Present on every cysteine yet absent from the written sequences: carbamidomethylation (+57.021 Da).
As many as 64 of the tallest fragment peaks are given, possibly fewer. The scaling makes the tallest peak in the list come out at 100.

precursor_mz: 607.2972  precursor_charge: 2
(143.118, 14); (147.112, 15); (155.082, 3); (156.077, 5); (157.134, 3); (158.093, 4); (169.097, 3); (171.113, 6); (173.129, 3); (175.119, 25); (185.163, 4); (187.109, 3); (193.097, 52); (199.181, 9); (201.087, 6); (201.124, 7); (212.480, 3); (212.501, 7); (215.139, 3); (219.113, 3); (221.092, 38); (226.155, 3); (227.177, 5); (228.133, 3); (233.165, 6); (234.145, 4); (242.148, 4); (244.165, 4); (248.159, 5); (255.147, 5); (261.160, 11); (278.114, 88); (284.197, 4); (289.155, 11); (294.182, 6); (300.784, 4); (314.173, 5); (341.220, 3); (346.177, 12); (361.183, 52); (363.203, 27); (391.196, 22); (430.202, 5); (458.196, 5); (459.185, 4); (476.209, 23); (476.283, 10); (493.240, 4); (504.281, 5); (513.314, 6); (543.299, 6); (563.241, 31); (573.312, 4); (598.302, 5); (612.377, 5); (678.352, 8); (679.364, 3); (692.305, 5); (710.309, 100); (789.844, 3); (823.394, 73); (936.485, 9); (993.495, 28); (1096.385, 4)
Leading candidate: GYGLIFSN[+0.9840]GER, very strong, 99%
PTMs: deamidation on N8; Mass error: +1.9 ppm; Matched intensity: 78%; Cleavages seen: 8 of 10; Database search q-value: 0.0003; Stretches of unproven order: G1-Y2, G9-E10
Peaks accounted for: int GL-CO = 143.118, y1-NH3 = 158.093, int GL = 171.113, y1 = 175.119, a2 = 193.097, int LI-CO = 199.181, b2 = 221.092, int LI = 227.177, int IF-CO = 233.165, int IF = 261.160, b3 = 278.114, int GLI = 284.197, y3 = 361.183, a4 = 363.203, b4 = 391.196, y4-H2O = 458.196, y4-NH3 = 459.185, y4 = 476.209, a5 = 476.283, b5 = 504.281, y5 = 563.241, y6-H2O = 692.305, y6 = 710.309, y7 = 823.394, y8 = 936.485, y9 = 993.495

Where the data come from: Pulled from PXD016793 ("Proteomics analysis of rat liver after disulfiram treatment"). Sample: Rattus norvegicus. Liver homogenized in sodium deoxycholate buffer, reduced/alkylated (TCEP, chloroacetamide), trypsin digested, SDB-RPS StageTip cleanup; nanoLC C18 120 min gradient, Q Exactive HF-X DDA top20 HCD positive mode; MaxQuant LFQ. The sample: strain: Sprague-Dawley; material: liver; treatment: disulfiram; dose: 100 mg/kg body weight; medium: standard diet; time: 12 weeks. The sample was digested using trypsin. For these spectra the fragmentation method was HCD.